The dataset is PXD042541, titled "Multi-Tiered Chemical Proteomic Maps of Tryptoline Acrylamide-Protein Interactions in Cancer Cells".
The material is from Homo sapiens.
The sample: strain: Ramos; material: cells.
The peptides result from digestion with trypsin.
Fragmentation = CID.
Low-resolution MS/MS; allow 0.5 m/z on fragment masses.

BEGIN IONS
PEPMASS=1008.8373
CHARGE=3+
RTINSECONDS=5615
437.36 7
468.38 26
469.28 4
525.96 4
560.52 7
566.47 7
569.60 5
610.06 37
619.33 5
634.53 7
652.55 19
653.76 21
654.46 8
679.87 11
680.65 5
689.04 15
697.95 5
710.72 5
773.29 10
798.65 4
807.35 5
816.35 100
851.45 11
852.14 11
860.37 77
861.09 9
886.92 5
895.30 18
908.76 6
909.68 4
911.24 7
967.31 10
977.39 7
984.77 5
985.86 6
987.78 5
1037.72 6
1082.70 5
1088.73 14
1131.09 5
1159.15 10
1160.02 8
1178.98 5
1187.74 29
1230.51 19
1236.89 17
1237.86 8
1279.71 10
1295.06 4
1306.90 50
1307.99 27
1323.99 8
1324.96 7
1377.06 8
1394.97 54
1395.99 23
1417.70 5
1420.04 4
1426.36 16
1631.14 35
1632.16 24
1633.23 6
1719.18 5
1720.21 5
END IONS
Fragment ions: 437.36 = y3, 566.47 = y4, 679.87 = y5, 1037.72 = y8, 1306.90 = y11, 1420.04 = y12, 710.72 = y12²⁺, 1631.14 = y14, 816.35 = y14²⁺, 895.30 = y16²⁺, 468.38 = b1, 652.55 = b3, 1236.89 = b9, 1323.99 = b10, 1394.97 = b11, 1719.18 = b14, 860.37 = b14²⁺, 1230.51 = b21²⁺, 1295.06 = b22²⁺, 634.53 = b3-H2O, 985.86 = b17-H2O²⁺, 469.28 = b1 13C, 1237.86 = b9 13C, 1307.99 = y11 13C, 1324.96 = b10 13C, 1395.99 = b11 13C, 1632.16 = y14 13C, 1720.21 = b14 13C
Suggested sequence: [+304.2071]-YPSPPM[+15.9949]GSVSAPNLPTAEDNLEYVR
Match confidence: very strong, 99%
Mods: a TMTpro tag on the N-terminus and oxidation on M6
Molecular formula: C127[13C]7H207N31[15N]2O44S
Calculated mass: 3023.4871 Da
Matched intensity: 64%
Backbone bonds with an ion: 11 of 24
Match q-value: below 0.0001
Source protein: Crk-like protein (CRKL, P46109)
Protein positions: 105-129
Taxon: Homo sapiens
Precursor neutral mass: 3023.490 Da